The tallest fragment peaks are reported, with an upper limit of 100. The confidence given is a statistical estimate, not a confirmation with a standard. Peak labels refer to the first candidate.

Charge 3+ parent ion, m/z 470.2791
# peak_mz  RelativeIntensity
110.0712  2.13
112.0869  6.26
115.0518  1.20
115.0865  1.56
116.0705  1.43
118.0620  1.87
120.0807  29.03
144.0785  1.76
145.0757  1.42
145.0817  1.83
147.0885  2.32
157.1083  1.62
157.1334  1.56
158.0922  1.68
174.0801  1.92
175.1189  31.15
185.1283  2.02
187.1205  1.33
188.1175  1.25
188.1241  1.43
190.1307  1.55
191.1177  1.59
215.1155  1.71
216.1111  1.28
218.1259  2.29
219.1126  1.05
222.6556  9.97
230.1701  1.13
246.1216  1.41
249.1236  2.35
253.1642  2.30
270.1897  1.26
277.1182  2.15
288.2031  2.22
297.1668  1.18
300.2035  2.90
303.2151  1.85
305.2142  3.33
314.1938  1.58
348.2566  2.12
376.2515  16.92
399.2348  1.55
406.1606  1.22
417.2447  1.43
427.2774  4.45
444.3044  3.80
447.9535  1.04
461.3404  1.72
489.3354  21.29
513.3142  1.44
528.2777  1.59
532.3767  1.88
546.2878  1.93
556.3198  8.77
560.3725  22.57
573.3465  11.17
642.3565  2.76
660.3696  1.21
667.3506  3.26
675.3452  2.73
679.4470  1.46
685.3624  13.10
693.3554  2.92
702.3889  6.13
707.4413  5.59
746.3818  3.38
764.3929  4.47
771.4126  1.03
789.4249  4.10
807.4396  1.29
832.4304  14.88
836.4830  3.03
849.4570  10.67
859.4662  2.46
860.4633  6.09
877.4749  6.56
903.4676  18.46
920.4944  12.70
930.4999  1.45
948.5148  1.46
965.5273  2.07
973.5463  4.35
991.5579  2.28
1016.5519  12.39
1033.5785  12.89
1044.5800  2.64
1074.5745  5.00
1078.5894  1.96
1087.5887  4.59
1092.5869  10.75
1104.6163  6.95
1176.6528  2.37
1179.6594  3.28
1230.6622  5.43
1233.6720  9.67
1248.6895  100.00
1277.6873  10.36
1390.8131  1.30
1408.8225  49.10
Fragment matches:
- 175.1189: y1 +R
- 444.3044: y3 +LR
- 222.6556: y3 2+
- 573.3465: y4 +E
- 702.3889: y5 +E
- 849.4570: y6 +F
- 920.4944: y7 +A
- 1033.5785: y8 +L
- 376.2515: b1 +(tmtpro)-A
- 489.3354: b2 +L
- 560.3725: b3 +A
- 707.4413: b4 +F
- 836.4830: b5 +E
- 965.5273: b6 +E
- 157.1083: y1-H2O
- 158.0922: y1-NH3
- 314.1938: y2-NH3
- 427.2774: y3-NH3
- 556.3198: y4-NH3
- 685.3624: y5-NH3
- 832.4304: y6-NH3
- 903.4676: y7-NH3
- 1016.5519: y8-NH3
- 348.2566: a1
- 461.3404: a2
- 532.3767: a3
- 679.4470: a4
- 1408.8225: precursor
- 157.1334: internal LA-CO
- 185.1283: internal LA
- 191.1177: internal AF-CO
- 219.1126: internal AF
- 249.1236: internal FE-CO
- 277.1182: internal FE
- 399.2348: internal ELR
- 406.1606: internal FEE
- 528.2777: internal EELR
- 112.0869: imm R-NH3
- 120.0807: imm F
- 305.2142: cleaved tag
Match: (tmtpro)-ALAFEELRR
Match probability: 99%
Runners-up: none found
PTMs: a TMTpro tag on the N-terminus; Elemental formula: C57[13C]7H106N16[15N]2O17; Monoisotopic mass: 1407.8159 Da; Error: -0.3 ppm; Neutral mass: 1407.815 Da

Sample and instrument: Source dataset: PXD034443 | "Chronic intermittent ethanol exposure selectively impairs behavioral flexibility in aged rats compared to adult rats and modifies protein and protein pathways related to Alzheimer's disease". Sample: Rattus norvegicus. Experimental condition: material: hippocampus; time: aged (70 weeks old at start); tmt mix: ethanol gavage and water gavage rats; fraction: 17. Digest: trypsin. Measured on Q Exactive HF.